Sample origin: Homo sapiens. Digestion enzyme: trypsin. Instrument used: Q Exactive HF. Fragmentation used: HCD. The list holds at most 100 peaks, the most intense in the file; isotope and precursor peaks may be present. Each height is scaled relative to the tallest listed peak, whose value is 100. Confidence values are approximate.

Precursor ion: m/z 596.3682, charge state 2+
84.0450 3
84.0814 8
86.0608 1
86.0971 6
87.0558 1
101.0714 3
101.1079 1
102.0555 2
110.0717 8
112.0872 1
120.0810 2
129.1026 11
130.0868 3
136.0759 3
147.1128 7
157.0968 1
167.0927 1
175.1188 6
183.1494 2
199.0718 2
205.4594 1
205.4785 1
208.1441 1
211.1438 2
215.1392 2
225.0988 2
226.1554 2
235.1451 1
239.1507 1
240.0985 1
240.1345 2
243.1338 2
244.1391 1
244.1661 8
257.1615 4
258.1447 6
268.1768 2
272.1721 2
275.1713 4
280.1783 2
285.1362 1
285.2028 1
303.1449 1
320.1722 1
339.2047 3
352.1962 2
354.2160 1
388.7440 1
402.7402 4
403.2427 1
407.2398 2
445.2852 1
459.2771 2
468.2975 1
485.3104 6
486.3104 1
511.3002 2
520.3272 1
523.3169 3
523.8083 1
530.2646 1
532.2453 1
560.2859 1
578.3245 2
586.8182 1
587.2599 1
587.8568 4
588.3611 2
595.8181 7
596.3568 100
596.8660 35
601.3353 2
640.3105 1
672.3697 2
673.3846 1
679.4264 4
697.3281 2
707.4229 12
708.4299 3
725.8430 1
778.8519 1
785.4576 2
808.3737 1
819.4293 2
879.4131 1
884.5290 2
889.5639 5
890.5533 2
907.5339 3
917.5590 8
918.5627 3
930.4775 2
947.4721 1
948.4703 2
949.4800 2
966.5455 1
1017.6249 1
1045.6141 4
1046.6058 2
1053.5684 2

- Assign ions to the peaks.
  147.1128 (y1+ +K), 275.1713 (y2+ +Q), 485.3104 (y4+ +PI), 907.5339 (y8+), 285.2028 (b2+ +KR), 511.3002 (b4+ +PE), 707.4229 (b6+ +PV), 354.2160 (b6++), 402.7402 (b7++ +P), 917.5590 (b8+ +I), 459.2771 (b8++), 1045.6141 (b9+ +Q), 523.3169 (b9++), 129.1026 (y1-H2O+), 130.0868 (y1-NH3+), 257.1615 (y2-H2O+), 258.1447 (y2-NH3+), 523.8083 (y9-NH3++), 268.1768 (b2-NH3+), 101.1079 (a1+), 679.4264 (a6+), 889.5639 (a8+), 1017.6249 (a9+), 587.8568 (parent-NH3++), 339.2047 (int(PIQ)), 84.0450 (immonium E-H2O), 84.0814 (immonium K-NH3), 86.0971 (immonium L/I), 101.0714 (immonium Q), 102.0555 (immonium E), 112.0872 (immonium R-NH3), 403.2427 (b7++ iso1), 486.3104 (y4+ iso1), 588.3611 (parent-NH3++ iso1), 708.4299 (b6+ iso1), 918.5627 (b8+ iso1)

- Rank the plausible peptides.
  KRPEPVPIQK - 98%

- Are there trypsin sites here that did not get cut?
  The peptide has 1, after K1.

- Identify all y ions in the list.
  y1, y2, y4 and y8.